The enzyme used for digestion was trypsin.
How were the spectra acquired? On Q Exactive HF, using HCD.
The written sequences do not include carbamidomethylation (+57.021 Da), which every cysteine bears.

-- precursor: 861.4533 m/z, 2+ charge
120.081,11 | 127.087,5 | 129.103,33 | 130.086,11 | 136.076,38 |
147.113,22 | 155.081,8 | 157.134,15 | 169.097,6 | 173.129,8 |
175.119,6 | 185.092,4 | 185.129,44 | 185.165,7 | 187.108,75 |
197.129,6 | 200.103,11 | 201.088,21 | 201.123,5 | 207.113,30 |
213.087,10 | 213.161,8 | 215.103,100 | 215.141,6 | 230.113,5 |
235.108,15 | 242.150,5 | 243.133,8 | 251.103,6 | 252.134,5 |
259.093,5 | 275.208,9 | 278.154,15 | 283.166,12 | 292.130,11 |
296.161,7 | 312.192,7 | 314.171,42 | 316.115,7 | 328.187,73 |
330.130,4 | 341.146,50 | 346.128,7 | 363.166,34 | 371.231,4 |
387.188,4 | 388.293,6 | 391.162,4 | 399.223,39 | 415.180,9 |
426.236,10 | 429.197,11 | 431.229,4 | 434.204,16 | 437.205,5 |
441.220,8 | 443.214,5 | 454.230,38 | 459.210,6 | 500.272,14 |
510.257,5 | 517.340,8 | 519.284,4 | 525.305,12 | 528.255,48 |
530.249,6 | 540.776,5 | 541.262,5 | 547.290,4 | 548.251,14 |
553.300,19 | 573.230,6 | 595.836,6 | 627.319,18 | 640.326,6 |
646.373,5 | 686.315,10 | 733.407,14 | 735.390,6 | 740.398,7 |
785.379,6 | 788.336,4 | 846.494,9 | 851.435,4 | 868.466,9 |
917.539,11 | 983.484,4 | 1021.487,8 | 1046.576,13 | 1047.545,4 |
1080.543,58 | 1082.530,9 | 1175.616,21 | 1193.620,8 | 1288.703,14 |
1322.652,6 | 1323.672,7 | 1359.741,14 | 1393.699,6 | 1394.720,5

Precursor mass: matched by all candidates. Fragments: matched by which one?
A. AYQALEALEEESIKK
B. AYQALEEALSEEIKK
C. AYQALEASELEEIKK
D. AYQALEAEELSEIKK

Pick B, AYQALEEALSEEIKK.

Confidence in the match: high, 99%
Fragment ions: 314.171 -> internal ALE, 136.076 -> imm. Y, 363.166 -> b3, 129.103 -> y1-18, 207.113 -> a2, 147.113 -> y1, 1175.616 -> y10, 434.204 -> b4, 235.108 -> b2, 733.407 -> y6, 1288.703 -> y11, 500.272 -> internal EEIK, 1359.741 -> y12, 1046.576 -> y9, 917.539 -> y8, 130.086 -> y1-17, 275.208 -> y2, 846.494 -> y7, 517.340 -> y4, 296.161 -> internal ALE-18, 346.128 -> internal SEE, 735.390 -> y13-18^2, 459.210 -> internal LSEE, 388.293 -> y3, 646.373 -> y5, 443.214 -> internal ALEE, 371.231 -> internal EIK, 547.290 -> b5, 330.130 -> internal EEA